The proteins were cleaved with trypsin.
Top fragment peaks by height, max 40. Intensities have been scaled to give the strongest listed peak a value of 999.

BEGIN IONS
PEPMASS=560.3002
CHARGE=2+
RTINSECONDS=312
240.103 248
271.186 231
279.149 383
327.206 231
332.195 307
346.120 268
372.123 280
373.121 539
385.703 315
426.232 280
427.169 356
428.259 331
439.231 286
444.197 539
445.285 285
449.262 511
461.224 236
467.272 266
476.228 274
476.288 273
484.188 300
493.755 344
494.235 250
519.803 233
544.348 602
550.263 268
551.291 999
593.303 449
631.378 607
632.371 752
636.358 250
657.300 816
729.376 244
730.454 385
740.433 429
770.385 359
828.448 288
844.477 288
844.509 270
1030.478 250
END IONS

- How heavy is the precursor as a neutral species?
  The value is 1118.586 Da, the product of (m/z − 1.00728) and 2.

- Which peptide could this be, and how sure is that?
  QM[Oxidation]NVSVINAK
How sure: 99%
Other possibilities: none found

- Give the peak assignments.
  551.291 precursor-H2O 2+, 657.300 b6-H2O, 631.378 y6, 544.348 y5, 373.121 b3-NH3, 730.454 y7, 770.385 b7-H2O, 428.259 y4-NH3, 332.195 y3, 844.477 y8, 445.285 y4, 327.206 VIN internal